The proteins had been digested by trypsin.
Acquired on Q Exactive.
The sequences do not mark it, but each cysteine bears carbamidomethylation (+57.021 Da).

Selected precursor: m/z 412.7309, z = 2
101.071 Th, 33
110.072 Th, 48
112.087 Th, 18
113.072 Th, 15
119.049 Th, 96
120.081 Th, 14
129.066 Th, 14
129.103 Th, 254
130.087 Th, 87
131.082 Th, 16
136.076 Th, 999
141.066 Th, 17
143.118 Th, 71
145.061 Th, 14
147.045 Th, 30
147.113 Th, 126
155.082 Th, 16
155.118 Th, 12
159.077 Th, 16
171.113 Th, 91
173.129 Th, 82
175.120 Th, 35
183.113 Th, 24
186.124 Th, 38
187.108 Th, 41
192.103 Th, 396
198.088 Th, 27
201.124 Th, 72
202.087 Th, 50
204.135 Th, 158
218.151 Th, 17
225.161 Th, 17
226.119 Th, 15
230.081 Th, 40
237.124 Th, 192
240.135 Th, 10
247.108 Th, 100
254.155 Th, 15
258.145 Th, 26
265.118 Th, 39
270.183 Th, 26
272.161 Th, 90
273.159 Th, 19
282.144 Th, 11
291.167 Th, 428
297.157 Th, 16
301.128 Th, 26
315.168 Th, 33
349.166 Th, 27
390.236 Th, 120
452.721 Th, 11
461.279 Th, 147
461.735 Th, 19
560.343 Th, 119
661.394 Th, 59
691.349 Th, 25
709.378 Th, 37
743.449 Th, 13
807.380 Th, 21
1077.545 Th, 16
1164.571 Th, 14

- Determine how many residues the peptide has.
  8 residues long.

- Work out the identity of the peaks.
  y(1) +K: 147.113
y(2) +G: 204.135
y(3) +S: 291.167
y(4) +V: 390.236
y(6) +VA: 560.343
y(7) +T: 661.394
b(2) +YT: 265.118
y(1)-H2O: 129.103
y(1)-NH3: 130.087
y(2)-H2O: 186.124
y(2)-NH3: 187.108
y(3)-H2O: 273.159
y(6)-NH3(2+): 272.161
b(2)-H2O: 247.108
a(2): 237.124
int VA-CO: 143.118
int SG: 145.061
int VA: 171.113
int TV-CO: 173.129
int TV-H2O: 183.113
int TV: 201.124
int AVS-H2O: 240.135
int AVS: 258.145
int VAV: 270.183
int AVSG: 315.168
imm. Y: 136.076

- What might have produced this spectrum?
  YTVAVSGK - high, 99%